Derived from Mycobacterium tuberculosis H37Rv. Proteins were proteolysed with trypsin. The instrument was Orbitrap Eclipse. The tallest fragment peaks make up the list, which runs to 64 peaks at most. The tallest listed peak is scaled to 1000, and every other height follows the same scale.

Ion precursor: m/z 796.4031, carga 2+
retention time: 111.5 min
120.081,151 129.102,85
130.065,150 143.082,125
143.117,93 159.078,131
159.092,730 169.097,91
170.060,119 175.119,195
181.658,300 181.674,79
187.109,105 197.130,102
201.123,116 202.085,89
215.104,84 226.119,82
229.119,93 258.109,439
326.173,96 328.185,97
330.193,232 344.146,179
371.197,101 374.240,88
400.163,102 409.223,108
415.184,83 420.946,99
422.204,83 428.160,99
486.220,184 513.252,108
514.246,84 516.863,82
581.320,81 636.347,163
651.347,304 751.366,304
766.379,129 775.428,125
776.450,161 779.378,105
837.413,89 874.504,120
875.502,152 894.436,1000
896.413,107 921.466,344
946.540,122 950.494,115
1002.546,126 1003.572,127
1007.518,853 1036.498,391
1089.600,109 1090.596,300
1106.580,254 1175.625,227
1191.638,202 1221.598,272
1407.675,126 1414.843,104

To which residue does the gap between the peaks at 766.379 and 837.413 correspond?
The two peaks differ by 71.034; this matches alanine (A), residue mass 71.037.

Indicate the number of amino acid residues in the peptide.
Its length is 15 residues.

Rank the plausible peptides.
AADLDVLGADIEAYR
Posterior probability: 0.99
Also possible: none found

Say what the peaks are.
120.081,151 [unassigned] 129.102,85 [unassigned]
130.065,150 [unassigned] 143.082,125 [b2]
143.117,93 [unassigned] 159.078,131 [unassigned]
159.092,730 [unassigned] 169.097,91 [unassigned]
170.060,119 [unassigned] 175.119,195 [y1]
181.658,300 [unassigned] 181.674,79 [unassigned]
187.109,105 [unassigned] 197.130,102 [unassigned]
201.123,116 [unassigned] 202.085,89 [unassigned]
215.104,84 [unassigned] 226.119,82 [unassigned]
229.119,93 [unassigned] 258.109,439 [b3]
326.173,96 [unassigned] 328.185,97 [int(LDV)]
330.193,232 [unassigned] 344.146,179 [int(DLD)]
371.197,101 [b4] 374.240,88 [unassigned]
400.163,102 [unassigned] 409.223,108 [y3]
415.184,83 [int(ADLD)] 420.946,99 [unassigned]
422.204,83 [unassigned] 428.160,99 [unassigned]
486.220,184 [b5] 513.252,108 [unassigned]
514.246,84 [unassigned] 516.863,82 [unassigned]
581.320,81 [unassigned] 636.347,163 [unassigned]
651.347,304 [y5] 751.366,304 [unassigned]
766.379,129 [y6] 775.428,125 [unassigned]
776.450,161 [unassigned] 779.378,105 [unassigned]
837.413,89 [y7] 874.504,120 [unassigned]
875.502,152 [unassigned] 894.436,1000 [y8]
896.413,107 [unassigned] 921.466,344 [unassigned]
946.540,122 [unassigned] 950.494,115 [unassigned]
1002.546,126 [unassigned] 1003.572,127 [unassigned]
1007.518,853 [y9] 1036.498,391 [unassigned]
1089.600,109 [unassigned] 1090.596,300 [unassigned]
1106.580,254 [y10] 1175.625,227 [unassigned]
1191.638,202 [unassigned] 1221.598,272 [unassigned]
1407.675,126 [unassigned] 1414.843,104 [unassigned]
Another precursor seems to contribute: WGSNLDGIDFDNIK (2+, m/z 797.38): y3 374.24, y6 751.37, y8 921.47, y9 1036.50, y13 1407.68